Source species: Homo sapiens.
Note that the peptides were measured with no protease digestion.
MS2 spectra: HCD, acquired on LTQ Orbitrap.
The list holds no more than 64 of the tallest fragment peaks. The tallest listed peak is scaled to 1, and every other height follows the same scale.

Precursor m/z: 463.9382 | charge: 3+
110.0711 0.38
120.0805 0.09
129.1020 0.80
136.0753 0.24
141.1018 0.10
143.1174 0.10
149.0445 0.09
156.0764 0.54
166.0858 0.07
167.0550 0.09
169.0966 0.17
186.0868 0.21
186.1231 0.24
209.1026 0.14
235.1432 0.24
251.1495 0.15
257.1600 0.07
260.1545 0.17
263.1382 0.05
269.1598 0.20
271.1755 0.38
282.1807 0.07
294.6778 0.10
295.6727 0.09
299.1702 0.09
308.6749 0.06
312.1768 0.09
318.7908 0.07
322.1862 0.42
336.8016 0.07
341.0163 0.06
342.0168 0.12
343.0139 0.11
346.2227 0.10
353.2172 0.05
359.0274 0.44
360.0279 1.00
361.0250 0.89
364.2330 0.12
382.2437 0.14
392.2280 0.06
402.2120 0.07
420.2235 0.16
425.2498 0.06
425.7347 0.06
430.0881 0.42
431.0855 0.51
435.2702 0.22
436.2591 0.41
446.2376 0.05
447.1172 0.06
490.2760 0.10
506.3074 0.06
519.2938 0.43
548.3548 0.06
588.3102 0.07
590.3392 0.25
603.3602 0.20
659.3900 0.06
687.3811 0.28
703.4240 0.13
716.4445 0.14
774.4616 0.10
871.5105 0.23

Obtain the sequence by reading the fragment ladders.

Precursor at m/z 463.9382 and 3+, hence neutral mass 1388.793 Da.

y ladder, starting at 19.018 for water plus a proton, read from the C-terminus:
y1 156.0764: +137.0586 = H
y2 269.1598: +113.0834 = L/I
y3 382.2437: +113.0839 = L/I
y5 590.3392: +208.0955 = possibly A + H
y6 703.4240: +113.0848 = L/I
y7 774.4616: +71.0376 = A
End of the y ladder to MH+: 615.34 = residues not identified by this step

Stepping through the b ions from the N-terminus, beginning from a proton (1.007):
b? 257.1600: +256.1527 = possibly K + Q
b? 420.2235: +163.0635 = Y
b? 519.2938: +99.0703 = V
b? 687.3811: +168.0873 = possibly A + P

Joining the ladders at b 519.2938 and y 774.4616: 97.05 = P

Putting the steps together: <gap 256.1527>YVPAL<gap 208.0955>LLH. This is not a full sequence. I and L are not distinguished.

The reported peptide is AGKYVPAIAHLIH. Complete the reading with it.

256.1527: AGK, 256.154 by calculation
208.0955: AH, 208.096 by calculation
The peptide's calculated mass is 1388.793 Da.

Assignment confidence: 99%
Peak assignments: y1 = 156.0764, b5 = 519.2938, int IAH = 322.1862, b9^2 = 436.2591, Imm-H = 110.0711, b7 = 687.3811, y5 = 590.3392, Imm-Y = 136.0753, int IAHL = 435.2702, int PAIAHL = 603.3602, y2 = 269.1598, b4 = 420.2235, y2-18 = 251.1495, y3 = 382.2437, y6 = 703.4240, y3-18 = 364.2330, y7 = 774.4616, int PAIAH = 490.2760, y5^2 = 295.6727, b3-18^2 = 120.0805, b4-18 = 402.2120, b3 = 257.1600, int PAI = 282.1807, a4 = 392.2280, b6^2 = 308.6749, a7 = 659.3900, int PAIA = 353.2172